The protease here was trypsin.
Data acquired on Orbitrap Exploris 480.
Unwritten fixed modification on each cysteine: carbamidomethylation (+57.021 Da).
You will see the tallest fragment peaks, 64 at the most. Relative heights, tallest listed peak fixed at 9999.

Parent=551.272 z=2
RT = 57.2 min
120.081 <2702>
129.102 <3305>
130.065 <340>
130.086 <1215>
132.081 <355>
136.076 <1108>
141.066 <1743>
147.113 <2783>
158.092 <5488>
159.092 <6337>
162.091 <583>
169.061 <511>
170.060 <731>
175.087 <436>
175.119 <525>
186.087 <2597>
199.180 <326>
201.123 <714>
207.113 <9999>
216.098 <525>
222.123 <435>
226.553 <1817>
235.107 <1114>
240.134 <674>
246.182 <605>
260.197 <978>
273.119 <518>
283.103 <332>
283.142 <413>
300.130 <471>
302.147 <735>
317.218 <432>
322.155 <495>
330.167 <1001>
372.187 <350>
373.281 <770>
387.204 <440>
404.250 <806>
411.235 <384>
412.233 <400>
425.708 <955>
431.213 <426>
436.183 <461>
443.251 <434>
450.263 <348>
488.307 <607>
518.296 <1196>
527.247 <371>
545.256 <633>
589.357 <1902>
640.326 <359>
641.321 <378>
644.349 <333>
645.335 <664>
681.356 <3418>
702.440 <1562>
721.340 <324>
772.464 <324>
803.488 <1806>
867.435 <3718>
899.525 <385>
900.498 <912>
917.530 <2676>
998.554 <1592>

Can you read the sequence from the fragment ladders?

The precursor has m/z 551.272 and charge 2+, which gives a neutral mass of 1100.529 Da.

From the C-terminus, the y series, with water plus one proton (19.018) as its origin:
y1 147.113: +128.095 = K
y2 246.182: +99.069 = V
y3 317.218: +71.036 = A
y4 404.250: +87.032 = S
y5 518.296: +114.046 = N
y6 681.356: +163.060 = Y
y7 867.435: +186.079 = W
Subtract the last y ion from the whole peptide (MH+): 234.10 = a gap consistent with A + Y, or F + S, or H + P

Reading, N- to C-terminus: [234.10 Da]WYNSAVK (unresolved stretches are given as masses).

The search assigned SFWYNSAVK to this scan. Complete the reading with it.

The gap of 234.10 is SF, calculated 234.100.
Whole peptide: calculated 1100.529 Da, measured 1100.529.

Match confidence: confident, 99%
What each peak is: 120.081 is immonium F; 129.102 is y_1-H2O; 130.086 is y_1-NH3; 136.076 is immonium Y; 147.113 is y_1; 159.092 is immonium W; 207.113 is a_2; 235.107 is b_2; 246.182 is y_2; 273.119 is int NSA; 317.218 is y_3; 372.187 is int NSAV; 404.250 is y_4; 425.708 is y_7-NH3^2; 436.183 is int YNSA; 518.296 is y_5; 681.356 is y_6; 867.435 is y_7